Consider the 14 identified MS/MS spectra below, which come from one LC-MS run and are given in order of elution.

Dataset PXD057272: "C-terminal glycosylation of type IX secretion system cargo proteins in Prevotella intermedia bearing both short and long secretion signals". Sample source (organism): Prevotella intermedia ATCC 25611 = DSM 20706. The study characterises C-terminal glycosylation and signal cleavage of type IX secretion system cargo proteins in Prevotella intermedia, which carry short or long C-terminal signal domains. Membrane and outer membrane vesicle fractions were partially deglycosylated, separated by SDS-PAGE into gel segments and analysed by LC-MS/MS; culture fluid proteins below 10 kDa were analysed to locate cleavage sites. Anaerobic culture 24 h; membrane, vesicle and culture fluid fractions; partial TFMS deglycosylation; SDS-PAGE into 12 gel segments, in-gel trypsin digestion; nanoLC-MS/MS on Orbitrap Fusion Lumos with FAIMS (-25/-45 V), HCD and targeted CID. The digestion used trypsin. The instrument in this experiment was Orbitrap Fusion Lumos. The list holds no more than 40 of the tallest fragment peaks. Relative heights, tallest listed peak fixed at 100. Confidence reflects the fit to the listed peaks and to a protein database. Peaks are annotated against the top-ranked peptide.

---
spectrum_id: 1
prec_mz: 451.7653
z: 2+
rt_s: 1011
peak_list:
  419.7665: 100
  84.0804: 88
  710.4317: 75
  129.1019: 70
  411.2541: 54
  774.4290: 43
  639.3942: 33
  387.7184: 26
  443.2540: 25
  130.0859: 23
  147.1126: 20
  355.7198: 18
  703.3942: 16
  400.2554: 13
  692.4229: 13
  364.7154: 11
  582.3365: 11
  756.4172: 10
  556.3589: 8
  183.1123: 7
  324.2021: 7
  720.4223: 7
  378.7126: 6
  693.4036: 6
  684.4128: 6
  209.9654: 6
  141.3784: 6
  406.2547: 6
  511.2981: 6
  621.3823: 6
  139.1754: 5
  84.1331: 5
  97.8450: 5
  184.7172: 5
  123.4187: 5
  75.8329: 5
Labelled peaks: y_1 (147.1126) | y_4 (400.2554) | y_5 (556.3589) | y_6 (703.3942) | y_7 (774.4290) | y_7++ (387.7184) | b_7 (756.4172) | b_7++ (378.7126) | y_1-H2O (129.1019) | y_1-NH3 (130.0859) | y_6-CH4SO (639.3942) | y_7-CH4SO (710.4317) | y_7-CH4SO++ (355.7198) | b_2-NH3 (183.1123) | b_7-CH4SO (692.4229) | precursor-CH4SO++ (419.7665) | precursor-NH3++ (443.2540) | immonium K-NH3 (84.0804)
Shortlist:
1. KAM(+15.99)RPGVK	near certain, 99%

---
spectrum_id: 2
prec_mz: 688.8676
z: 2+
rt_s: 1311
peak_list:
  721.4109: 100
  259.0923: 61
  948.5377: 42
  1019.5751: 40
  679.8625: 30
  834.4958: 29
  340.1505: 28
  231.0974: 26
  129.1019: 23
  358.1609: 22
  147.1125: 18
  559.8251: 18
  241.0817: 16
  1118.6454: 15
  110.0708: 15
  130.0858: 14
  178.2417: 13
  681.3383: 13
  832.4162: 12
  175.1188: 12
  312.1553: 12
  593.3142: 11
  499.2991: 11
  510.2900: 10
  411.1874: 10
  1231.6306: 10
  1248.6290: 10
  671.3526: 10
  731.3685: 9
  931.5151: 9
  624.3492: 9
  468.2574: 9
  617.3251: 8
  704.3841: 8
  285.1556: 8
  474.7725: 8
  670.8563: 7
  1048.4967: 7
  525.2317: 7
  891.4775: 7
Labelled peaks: y_1 (147.1125) | y_4 (468.2574) | y_6 (721.4109) | y_7 (834.4958) | y_8 (948.5377) | y_8++ (474.7725) | y_9 (1019.5751) | y_9++ (510.2900) | y_10 (1118.6454) | y_10++ (559.8251) | b_2 (259.0923) | b_3 (358.1609) | y_1-H2O (129.1019) | y_1-NH3 (130.0858) | y_6-NH3 (704.3841) | y_8-NH3 (931.5151) | b_2-H2O (241.0817) | b_3-H2O (340.1505) | b_4-H2O (411.1874) | b_5-H2O (525.2317) | a_2 (231.0974) | precursor-H2O++ (679.8625) | internal VAN (285.1556) | immonium H (110.0708)
Shortlist:
1. EEVANLPRPSHK	near certain, 99%
Further peaks fit a co-eluting peptide: ESNSETNAELER/2 at m/z 689.81, with y_1 (175.1188) | y_5 (617.3251) | y_6 (731.3685) | y_7 (832.4162) | y_9 (1048.4967)

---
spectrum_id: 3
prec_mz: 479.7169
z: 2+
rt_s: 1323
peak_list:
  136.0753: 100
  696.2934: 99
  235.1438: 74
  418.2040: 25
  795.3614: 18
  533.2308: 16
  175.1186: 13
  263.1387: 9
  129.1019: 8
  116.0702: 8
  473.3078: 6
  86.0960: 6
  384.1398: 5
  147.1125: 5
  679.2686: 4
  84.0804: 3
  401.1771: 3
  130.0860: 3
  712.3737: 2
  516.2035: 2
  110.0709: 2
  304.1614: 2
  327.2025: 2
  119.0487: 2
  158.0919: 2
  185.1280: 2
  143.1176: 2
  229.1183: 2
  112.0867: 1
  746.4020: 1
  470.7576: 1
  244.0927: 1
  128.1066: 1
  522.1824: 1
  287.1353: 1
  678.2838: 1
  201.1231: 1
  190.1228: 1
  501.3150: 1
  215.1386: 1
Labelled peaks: y_1 (175.1186) | y_2 (304.1614) | y_3 (418.2040) | y_4 (533.2308) | y_5 (696.2934) | y_6 (795.3614) | b_2 (263.1387) | y_1-NH3 (158.0919) | y_2-NH3 (287.1353) | y_3-NH3 (401.1771) | y_4-NH3 (516.2035) | y_5-H2O (678.2838) | y_5-NH3 (679.2686) | a_2 (235.1438) | internal NE (244.0927) | internal YDNE (522.1824) | immonium R-NH3 (112.0867) | immonium Y (136.0753)
Shortlist:
1. YVYDNER	near certain, 99%

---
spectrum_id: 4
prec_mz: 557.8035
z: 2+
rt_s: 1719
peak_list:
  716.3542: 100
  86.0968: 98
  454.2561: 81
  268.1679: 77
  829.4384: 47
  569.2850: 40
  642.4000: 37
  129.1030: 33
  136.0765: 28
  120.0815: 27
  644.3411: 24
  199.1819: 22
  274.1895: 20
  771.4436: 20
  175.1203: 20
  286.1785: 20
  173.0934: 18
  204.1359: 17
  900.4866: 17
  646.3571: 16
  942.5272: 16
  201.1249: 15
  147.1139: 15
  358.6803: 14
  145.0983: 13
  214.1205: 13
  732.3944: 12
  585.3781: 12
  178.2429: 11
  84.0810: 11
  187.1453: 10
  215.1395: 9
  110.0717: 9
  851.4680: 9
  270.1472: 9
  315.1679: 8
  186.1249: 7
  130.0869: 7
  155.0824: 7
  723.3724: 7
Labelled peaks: y_1 (175.1203) | y_4 (454.2561) | y_5 (569.2850) | y_6 (716.3542) | y_6++ (358.6803) | y_7 (829.4384) | y_8 (942.5272) | b_2 (173.0934) | b_3 (286.1785) | b_2-H2O (155.0824) | b_3-H2O (268.1679) | a_2 (145.0983) | internal TL-CO (187.1453) | internal TL (215.1395) | immonium L/I (86.0968) | immonium H (110.0717) | immonium F (120.0815)
Shortlist:
1. ATLIFDHAAR	near certain, 99%

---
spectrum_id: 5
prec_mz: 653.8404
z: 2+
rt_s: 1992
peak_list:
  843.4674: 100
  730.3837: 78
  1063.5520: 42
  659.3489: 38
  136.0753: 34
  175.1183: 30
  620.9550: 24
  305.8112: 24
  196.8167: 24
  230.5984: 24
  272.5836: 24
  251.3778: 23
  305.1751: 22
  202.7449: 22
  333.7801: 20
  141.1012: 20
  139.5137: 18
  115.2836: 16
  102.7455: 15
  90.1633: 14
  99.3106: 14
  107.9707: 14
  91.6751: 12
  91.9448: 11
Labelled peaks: y_1 (175.1183) | y_5 (659.3489) | y_6 (730.3837) | y_7 (843.4674) | y_9 (1063.5520) | immonium Y (136.0753)
Shortlist:
1. AATGYLAQELNR	very likely, 90%

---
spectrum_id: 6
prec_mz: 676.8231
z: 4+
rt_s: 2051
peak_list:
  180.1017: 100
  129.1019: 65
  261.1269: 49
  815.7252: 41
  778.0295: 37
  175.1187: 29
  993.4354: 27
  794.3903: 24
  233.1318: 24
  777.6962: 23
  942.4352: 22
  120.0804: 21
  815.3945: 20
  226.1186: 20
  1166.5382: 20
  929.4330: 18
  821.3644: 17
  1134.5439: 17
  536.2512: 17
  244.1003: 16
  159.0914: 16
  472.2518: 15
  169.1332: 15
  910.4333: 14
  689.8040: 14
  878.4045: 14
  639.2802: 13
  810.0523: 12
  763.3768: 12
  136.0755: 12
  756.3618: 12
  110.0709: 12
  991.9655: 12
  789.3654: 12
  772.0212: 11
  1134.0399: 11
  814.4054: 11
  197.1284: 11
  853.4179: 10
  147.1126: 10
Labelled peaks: y_1 (175.1187) | y_4 (536.2512) | y_6 (763.3768) | y_7 (878.4045) | y_8 (993.4354) | y_13++ (821.3644) | y_15++ (942.4352) | y_16++ (991.9655) | y_20+++ (777.6962) | y_21+++ (815.3945) | b_2 (261.1269) | y_4-CH4SO (472.2518) | y_7-CH4SO (814.4054) | y_8-CH4SO (929.4330) | y_13-CH4SO++ (789.3654) | y_15-CH4SO++ (910.4333) | b_2-CH4SO (197.1284) | a_2 (233.1318) | immonium F (120.0804) | immonium Y (136.0755) | y_20+++ 13C (778.0295) | y_21+++ 13C (815.7252)
Shortlist:
1. IM(+15.99)LGGSFVNKYENNKDDNIM(+15.99)VDR	very likely, 90%

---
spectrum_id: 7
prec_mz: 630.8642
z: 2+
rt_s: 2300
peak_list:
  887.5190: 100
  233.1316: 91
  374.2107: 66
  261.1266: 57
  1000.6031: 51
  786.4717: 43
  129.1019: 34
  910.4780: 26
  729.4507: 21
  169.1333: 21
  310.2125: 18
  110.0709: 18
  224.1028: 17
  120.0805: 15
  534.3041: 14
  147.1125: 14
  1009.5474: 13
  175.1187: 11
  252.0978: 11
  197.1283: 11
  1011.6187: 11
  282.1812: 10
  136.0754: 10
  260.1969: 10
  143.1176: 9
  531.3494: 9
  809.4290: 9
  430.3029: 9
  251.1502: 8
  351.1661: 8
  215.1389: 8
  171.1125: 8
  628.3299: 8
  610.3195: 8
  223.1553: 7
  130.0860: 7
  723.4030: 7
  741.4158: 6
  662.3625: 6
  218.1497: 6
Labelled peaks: y_1 (147.1125) | y_2 (260.1969) | y_4 (430.3029) | y_5 (531.3494) | y_7 (729.4507) | y_8 (786.4717) | y_9 (887.5190) | y_10 (1000.6031) | b_2 (261.1266) | b_3 (374.2107) | y_1-H2O (129.1019) | y_1-NH3 (130.0860) | b_2-CH4SO (197.1283) | b_3-CH4SO (310.2125) | a_2 (233.1316) | internal GI-CO (143.1176) | internal GI (171.1125) | internal IT (215.1389)
Shortlist:
1. M(+15.99)LITGPTTGILK	near certain, 99%

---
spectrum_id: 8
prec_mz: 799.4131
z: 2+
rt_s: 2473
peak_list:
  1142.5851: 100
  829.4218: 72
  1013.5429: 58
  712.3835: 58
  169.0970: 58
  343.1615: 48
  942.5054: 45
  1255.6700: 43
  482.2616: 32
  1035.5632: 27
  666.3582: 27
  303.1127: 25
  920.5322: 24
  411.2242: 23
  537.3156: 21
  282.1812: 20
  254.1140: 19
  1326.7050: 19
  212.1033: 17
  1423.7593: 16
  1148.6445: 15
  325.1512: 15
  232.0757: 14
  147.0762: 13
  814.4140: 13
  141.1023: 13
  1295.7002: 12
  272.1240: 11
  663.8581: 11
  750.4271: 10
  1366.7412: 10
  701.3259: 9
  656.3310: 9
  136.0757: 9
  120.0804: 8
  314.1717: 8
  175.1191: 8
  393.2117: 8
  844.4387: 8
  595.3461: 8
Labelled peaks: y_1 (175.1191) | y_6 (750.4271) | y_8 (920.5322) | y_9 (1035.5632) | y_10 (1148.6445) | y_12 (1366.7412) | b_2 (232.0757) | b_3 (303.1127) | immonium F (120.0804) | immonium Y (136.0757)
Shortlist:
1. AC(+57.02)AFLDGIKNLGYR	near certain, 99%

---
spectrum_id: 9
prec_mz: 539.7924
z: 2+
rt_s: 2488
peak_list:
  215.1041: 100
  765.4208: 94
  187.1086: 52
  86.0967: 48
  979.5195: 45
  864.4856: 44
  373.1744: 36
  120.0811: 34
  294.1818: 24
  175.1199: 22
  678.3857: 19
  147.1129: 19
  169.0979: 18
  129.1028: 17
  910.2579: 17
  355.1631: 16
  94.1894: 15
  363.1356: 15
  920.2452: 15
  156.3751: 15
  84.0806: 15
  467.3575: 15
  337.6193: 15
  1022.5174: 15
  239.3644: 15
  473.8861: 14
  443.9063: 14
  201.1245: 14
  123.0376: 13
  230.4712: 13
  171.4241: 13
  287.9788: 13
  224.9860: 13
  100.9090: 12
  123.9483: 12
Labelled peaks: y_1 (147.1129) | y_2 (294.1818) | y_6 (678.3857) | y_7 (765.4208) | y_8 (864.4856) | y_9 (979.5195) | b_2 (215.1041) | y_1-H2O (129.1028) | a_2 (187.1086) | internal DVSA (373.1744) | immonium K-NH3 (84.0806) | immonium F (120.0811)
Shortlist:
1. VDVSAVDVFK	near certain, 99%

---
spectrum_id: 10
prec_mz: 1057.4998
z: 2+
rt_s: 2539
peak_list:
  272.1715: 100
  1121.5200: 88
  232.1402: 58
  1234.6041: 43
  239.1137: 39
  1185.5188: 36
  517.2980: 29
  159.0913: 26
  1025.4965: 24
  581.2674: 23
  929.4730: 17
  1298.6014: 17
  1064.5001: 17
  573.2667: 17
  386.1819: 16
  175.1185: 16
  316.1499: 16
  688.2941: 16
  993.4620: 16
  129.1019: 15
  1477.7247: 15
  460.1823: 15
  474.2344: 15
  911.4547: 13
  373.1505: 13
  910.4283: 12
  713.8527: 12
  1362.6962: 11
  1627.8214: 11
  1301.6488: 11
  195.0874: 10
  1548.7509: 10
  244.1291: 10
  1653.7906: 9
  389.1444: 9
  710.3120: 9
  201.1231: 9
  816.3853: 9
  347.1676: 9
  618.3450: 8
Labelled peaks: y_1 (175.1185) | y_2 (232.1402) | y_3 (347.1676) | y_5 (581.2674) | y_6 (710.3120) | y_8 (910.4283) | y_11 (1185.5188) | y_12 (1298.6014) | y_13++ (713.8527) | b_2 (201.1231) | b_3 (316.1499) | b_5 (573.2667) | b_6 (688.2941) | b_7 (816.3853) | b_8 (929.4730) | y_9-CH4SO (993.4620) | y_10-CH4SO (1064.5001) | y_11-CH4SO (1121.5200) | y_12-CH4SO (1234.6041) | y_13-CH4SO (1362.6962) | y_14-CH4SO (1477.7247) | b_8-H2O (911.4547) | precursor-CH4SO++ (1025.4965) | internal DWA (373.1505) | internal SDW (389.1444) | internal SDWA (460.1823) | immonium W (159.0913)
Shortlist:
1. LSDWADKIGAM(+15.99)SLEAYDGR	near certain, 99%

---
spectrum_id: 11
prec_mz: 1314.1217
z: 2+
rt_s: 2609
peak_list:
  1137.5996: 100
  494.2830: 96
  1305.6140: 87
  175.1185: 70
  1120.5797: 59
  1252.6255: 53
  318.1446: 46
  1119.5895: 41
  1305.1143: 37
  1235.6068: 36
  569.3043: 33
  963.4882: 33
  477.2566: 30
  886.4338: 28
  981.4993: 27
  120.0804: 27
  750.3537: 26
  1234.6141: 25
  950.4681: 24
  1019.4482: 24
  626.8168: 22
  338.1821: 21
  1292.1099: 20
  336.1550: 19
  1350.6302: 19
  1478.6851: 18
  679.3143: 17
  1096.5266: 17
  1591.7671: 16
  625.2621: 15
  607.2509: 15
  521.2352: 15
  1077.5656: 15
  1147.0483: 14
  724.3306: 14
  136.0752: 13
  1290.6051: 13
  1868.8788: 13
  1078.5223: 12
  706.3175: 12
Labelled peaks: y_1 (175.1185) | y_3 (494.2830) | y_10 (1137.5996) | y_11 (1252.6255) | y_11++ (626.8168) | y_15++ (886.4338) | b_3 (336.1550) | b_9 (1019.4482) | y_3-NH3 (477.2566) | y_5-NH3 (679.3143) | y_6-NH3 (750.3537) | y_8-NH3 (950.4681) | y_10-H2O (1119.5895) | y_10-NH3 (1120.5797) | y_11-H2O (1234.6141) | y_11-NH3 (1235.6068) | y_12-NH3 (1350.6302) | y_13-NH3 (1478.6851) | y_14-NH3 (1591.7671) | y_16-NH3 (1868.8788) | b_3-H2O (318.1446) | b_6-H2O (625.2621) | b_7-H2O (724.3306) | precursor-H2O++ (1305.1143) | precursor-NH3++ (1305.6140) | immonium F (120.0804) | immonium Y (136.0752)
Shortlist:
1. STFYGSVNYLQDDGITVASDYRR	very likely, 90%

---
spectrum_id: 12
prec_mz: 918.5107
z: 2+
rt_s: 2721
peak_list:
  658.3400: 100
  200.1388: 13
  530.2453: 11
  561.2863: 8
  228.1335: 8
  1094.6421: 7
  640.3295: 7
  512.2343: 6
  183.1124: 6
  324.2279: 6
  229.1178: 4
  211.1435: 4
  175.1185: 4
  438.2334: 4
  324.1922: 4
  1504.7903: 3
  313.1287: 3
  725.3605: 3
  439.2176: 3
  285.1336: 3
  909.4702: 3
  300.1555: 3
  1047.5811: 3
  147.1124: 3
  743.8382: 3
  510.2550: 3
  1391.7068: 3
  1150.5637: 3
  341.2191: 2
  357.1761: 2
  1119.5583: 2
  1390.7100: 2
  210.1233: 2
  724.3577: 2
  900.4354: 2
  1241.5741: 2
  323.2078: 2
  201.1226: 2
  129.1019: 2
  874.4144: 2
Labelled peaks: y_1 (147.1124) | y_5 (561.2863) | y_6 (658.3400) | y_10 (1094.6421) | b_2 (228.1335) | b_3 (341.2191) | y_1-H2O (129.1019) | y_6-H2O (640.3295) | b_2-H2O (210.1233) | b_3-H2O (323.2078) | b_3-NH3 (324.1922) | b_4-H2O (438.2334) | b_4-NH3 (439.2176) | b_5-NH3 (510.2550) | b_8-H2O (724.3577) | b_11-H2O (1047.5811) | a_2 (200.1388) | internal ID-CO (201.1226) | internal PL (211.1435) | internal ID (229.1178) | internal IDA (300.1555) | internal PLL (324.2279) | internal IDAG (357.1761) | internal PPTTD (512.2343)
Shortlist:
1. QVIDAGGTPLLIPPTTDK	very likely, 90%

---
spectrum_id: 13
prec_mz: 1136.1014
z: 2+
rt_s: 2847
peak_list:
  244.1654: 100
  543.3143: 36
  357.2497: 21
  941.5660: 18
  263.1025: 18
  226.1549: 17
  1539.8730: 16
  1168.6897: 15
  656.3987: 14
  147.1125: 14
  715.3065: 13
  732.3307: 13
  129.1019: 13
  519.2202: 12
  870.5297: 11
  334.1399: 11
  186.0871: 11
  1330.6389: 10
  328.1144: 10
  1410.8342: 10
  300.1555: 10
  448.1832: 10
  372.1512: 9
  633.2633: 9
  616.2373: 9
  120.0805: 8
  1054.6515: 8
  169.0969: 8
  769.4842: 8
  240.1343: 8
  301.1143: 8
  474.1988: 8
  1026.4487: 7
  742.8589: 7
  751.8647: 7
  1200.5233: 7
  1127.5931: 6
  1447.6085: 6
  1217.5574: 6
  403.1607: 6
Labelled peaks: y_1 (147.1125) | y_2 (244.1654) | y_3 (357.2497) | y_5 (543.3143) | y_6 (656.3987) | y_7 (769.4842) | y_8 (870.5297) | y_9 (941.5660) | y_10 (1054.6515) | y_11 (1168.6897) | y_13 (1410.8342) | y_14 (1539.8730) | b_2 (263.1025) | b_3 (334.1399) | b_4 (448.1832) | b_5 (519.2202) | b_6 (633.2633) | b_7 (732.3307) | b_11 (1217.5574) | b_12 (1330.6389) | b_14++ (751.8647) | y_1-H2O (129.1019) | y_2-H2O (226.1549) | b_6-NH3 (616.2373) | b_7-NH3 (715.3065) | b_11-NH3 (1200.5233) | b_14-H2O++ (742.8589) | precursor-NH3++ (1127.5931) | internal AN (186.0871) | internal IGE (300.1555) | internal DAN (301.1143) | internal DANA (372.1512) | immonium F (120.0805)
Shortlist:
1. FDANANVENKNIATLIGELPK	near certain, 99%

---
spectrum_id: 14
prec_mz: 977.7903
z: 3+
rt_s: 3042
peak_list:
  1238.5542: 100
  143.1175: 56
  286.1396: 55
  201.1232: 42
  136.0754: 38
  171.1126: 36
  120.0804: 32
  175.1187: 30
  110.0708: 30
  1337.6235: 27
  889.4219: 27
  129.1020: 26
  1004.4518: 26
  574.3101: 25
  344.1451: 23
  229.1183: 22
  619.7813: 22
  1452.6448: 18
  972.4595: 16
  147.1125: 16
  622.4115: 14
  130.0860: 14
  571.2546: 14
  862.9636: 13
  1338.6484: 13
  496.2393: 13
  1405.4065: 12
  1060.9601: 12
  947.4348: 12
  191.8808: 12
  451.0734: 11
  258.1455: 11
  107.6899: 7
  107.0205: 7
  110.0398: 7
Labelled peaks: y_1 (175.1187) | y_4 (574.3101) | y_7 (889.4219) | y_8 (1004.4518) | y_9++ (571.2546) | y_10 (1238.5542) | y_10++ (619.7813) | y_11 (1337.6235) | y_12 (1452.6448) | b_2 (171.1126) | b_3 (286.1396) | b_5-H2O (496.2393) | a_2 (143.1175) | a_3 (258.1455) | internal ID-CO (201.1232) | internal ID (229.1183) | internal DID (344.1451) | immonium H (110.0708) | immonium Y (136.0754)
Shortlist:
1. GIDIDDITM(+15.99)VINYDVPHDAEDYVHR	very likely, 90%